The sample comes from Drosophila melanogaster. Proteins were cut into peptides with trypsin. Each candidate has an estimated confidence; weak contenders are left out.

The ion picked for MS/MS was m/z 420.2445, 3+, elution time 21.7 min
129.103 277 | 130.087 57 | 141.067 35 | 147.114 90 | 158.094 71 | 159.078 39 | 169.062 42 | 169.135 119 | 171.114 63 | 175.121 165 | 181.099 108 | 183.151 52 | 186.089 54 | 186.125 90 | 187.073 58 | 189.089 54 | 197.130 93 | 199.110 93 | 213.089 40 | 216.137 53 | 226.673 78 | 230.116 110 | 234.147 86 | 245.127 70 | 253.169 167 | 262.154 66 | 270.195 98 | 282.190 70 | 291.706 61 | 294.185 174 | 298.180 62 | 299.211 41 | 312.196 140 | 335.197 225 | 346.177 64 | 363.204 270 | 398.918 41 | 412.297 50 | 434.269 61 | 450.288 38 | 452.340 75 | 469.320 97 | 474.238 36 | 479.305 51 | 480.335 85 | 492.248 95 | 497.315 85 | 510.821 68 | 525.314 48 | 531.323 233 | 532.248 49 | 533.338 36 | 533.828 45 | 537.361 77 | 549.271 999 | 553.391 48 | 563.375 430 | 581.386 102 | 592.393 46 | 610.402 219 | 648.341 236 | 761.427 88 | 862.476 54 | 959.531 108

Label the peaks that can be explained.
y1 +K at 147.114 | y2 +S at 234.147 | y3 +T at 335.197 | y4 +V at 434.269 | y5 +P at 531.323 | b2 +IR at 270.195 | b4 +PL at 480.335 | b5 +T at 581.386 | y1-H2O at 129.103 | y1-NH3 at 130.087 | y2-H2O at 216.137 | b2-NH3 at 253.169 | b3-H2O 2+ at 175.121 | b5-H2O at 563.375 | b5-H2O 2+ at 282.190 | a4 at 452.340 | a5 at 553.391 | parent-CH4SO 3+ at 398.918 | int(PLT-H2O) at 294.185 | int(PVT) at 298.180 | int(PLT) at 312.196

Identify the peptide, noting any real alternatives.
IRPLTM[+15.9949]PVTSK
Certainty: near certain
Probably co-isolated: IGKPTLVGETSR (3+, m/z 419.91): b2 at 171.114 | y2 at 262.154 | b3 at 299.211 | y3 at 363.204 | y4 at 492.248 | b5 at 497.315 | y5 at 549.271 | b6 at 610.402 | y6 at 648.341 | y7 at 761.427 | y8 at 862.476 | y9 at 959.531